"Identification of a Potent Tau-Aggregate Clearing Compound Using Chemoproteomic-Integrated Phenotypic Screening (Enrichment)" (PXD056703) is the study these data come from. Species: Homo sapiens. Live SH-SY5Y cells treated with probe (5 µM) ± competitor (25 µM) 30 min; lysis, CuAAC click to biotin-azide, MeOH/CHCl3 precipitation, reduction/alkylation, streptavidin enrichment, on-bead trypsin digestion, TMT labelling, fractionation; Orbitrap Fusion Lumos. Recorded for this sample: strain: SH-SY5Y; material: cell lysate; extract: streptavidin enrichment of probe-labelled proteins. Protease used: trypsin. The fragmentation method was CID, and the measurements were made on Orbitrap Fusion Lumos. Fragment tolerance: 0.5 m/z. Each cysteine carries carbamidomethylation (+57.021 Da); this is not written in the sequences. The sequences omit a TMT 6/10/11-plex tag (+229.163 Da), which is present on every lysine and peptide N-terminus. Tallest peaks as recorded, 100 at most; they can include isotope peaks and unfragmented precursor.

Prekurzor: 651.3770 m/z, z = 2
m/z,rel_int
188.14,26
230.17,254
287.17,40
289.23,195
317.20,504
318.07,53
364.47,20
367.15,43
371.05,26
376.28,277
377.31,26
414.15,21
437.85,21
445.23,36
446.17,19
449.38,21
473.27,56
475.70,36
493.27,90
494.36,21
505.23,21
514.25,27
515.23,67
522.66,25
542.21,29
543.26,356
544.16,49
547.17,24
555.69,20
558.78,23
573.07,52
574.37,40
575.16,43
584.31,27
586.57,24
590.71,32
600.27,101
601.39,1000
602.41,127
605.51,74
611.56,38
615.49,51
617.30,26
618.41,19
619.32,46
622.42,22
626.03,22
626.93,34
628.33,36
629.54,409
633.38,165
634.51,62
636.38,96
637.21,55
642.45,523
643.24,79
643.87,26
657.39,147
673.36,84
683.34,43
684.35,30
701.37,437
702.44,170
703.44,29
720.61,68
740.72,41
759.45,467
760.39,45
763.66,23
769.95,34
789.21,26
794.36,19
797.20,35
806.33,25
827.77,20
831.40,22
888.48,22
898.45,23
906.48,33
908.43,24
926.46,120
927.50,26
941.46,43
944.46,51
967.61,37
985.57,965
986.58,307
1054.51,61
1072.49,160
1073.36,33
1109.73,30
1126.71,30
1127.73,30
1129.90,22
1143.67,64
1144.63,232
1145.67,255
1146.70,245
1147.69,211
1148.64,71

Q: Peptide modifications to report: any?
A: None.

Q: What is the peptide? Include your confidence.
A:
1) SPEGTPQK (confidence 0.99)

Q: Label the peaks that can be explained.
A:
289.23	a1
317.20	b1
376.28	y1
377.31	y1 isotope
493.27	y7(2+)
515.23	a3
543.26	b3
544.16	b3 isotope
584.31	y3-NH3
600.27	b4
601.39	y3
602.41	y3 isotope
642.45	precursor-H2O(2+)
673.36	a5
683.34	b5-H2O
701.37	b5
702.44	y4
703.44	y4 isotope
759.45	y5
760.39	y5 isotope
888.48	y6
898.45	a7
908.43	b7-H2O
926.46	b7
927.50	b7 isotope
967.61	y7-H2O
985.57	y7
986.58	y7 isotope

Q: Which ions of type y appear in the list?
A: y1, y3, y4, y5, y6 and y7.

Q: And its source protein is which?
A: Zinc finger C3HC-type protein 1 (ZC3HC1, Q86WB0), residues 24 to 31.

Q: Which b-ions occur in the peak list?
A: b1, b3, b4, b5 and b7.

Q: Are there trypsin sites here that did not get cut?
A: No missed cleavages.